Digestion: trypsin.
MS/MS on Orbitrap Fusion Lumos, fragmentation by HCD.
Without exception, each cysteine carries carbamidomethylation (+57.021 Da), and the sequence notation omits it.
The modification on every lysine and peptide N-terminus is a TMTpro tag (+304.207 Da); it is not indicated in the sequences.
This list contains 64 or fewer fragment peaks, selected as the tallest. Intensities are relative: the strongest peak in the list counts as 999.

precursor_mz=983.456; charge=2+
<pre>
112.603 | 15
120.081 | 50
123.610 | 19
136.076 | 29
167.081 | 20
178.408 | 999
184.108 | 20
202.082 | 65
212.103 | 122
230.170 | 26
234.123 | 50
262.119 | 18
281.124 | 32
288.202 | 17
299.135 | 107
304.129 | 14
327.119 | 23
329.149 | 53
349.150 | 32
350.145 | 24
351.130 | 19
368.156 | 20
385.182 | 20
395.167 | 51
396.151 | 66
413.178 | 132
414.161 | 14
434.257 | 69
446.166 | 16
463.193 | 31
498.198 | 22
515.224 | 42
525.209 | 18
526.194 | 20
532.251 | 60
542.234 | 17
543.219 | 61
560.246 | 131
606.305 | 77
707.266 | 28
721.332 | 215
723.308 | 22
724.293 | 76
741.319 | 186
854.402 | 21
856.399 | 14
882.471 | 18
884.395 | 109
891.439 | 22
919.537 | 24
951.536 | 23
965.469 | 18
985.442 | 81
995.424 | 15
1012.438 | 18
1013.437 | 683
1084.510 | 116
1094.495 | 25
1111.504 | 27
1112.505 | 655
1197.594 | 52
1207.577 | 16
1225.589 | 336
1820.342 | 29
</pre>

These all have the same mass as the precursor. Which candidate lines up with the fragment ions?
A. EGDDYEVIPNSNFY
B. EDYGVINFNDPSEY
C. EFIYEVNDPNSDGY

Which one? A, EGDDYEVIPNSNFY. Matched b and y ions per candidate: 10 for A, 1 for B and 1 for C.

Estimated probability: 0.99
Ions assigned: 120.081 immonium F | 136.076 immonium Y | 184.108 internal-PN-CO | 202.082 internal-NS | 212.103 internal-PN | 234.123 internal-NF-CO | 262.119 internal-NF | 281.124 internal-PNS-H2O | 299.135 internal-PNS | 329.149 y2 | 349.150 internal-SNF | 413.178 internal-PNSN | 434.257 b1 | 463.193 internal-NSNF | 560.246 internal-PNSNF | 606.305 b3 | 721.332 b4 | 723.308 y6-H2O | 724.293 y6-NH3 | 741.319 y6 | 854.402 y7 | 856.399 a5 | 884.395 b5 | 985.442 a6 | 995.424 b6-H2O | 1013.437 b6 | 1084.510 a7 | 1094.495 b7-H2O | 1112.505 b7 | 1197.594 a8 | 1207.577 b8-H2O | 1225.589 b8